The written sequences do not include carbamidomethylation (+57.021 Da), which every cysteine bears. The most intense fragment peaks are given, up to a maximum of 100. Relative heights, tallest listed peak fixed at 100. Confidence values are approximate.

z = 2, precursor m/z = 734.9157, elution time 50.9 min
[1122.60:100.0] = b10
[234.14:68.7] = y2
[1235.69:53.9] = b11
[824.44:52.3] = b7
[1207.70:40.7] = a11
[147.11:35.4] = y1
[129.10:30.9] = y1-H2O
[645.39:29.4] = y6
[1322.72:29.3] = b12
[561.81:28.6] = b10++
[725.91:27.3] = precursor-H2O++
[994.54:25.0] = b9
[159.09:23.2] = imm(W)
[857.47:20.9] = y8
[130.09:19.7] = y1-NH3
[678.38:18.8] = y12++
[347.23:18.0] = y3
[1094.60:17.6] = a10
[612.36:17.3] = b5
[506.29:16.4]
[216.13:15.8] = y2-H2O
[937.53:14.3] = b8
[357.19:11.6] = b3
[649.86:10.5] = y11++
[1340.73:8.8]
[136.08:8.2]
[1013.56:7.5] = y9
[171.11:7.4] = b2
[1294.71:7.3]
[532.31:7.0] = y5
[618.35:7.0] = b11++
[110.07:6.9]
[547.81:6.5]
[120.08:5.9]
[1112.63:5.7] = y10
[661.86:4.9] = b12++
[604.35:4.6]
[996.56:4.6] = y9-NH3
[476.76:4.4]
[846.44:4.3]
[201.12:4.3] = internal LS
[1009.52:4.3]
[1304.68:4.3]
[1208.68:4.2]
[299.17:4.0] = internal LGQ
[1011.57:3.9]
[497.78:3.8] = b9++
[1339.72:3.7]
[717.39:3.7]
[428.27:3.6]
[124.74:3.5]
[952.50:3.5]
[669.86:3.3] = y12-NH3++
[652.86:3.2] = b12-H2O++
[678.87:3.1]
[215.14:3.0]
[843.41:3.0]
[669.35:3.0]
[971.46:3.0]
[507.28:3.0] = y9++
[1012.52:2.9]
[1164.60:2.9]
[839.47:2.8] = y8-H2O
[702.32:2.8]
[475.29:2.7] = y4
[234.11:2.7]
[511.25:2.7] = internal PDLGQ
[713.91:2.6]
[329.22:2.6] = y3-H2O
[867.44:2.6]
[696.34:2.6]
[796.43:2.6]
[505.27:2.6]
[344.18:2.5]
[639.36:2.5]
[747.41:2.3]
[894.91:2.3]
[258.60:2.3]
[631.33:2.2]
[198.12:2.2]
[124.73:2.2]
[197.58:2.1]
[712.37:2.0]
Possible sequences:
1) LGWVRPDLGQLSK - 0.99
Modified residues: none; Calculated mass: 1467.8198 Da; Precursor mass error: -2.0 ppm; Backbone bonds with an ion: 11 of 12; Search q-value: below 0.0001; From protein: NADH dehydrogenase [ubiquinone] 1 alpha subcomplex subunit 8 (Ndufa8, Q9DCJ5); Organism: Mus musculus; Precursor neutral mass: 1467.817 Da

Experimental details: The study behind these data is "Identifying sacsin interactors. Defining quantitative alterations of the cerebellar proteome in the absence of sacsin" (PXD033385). The study's record names Homo sapiens and Mus musculus. Sample details: strain: C57BL/6; material: cerebellum; genotype: wild type; extract: whole tissue lysate (8 M urea); method: Orbitrap Exploris 480. Proteins were digested with trypsin. Fragmentation was carried out by HCD.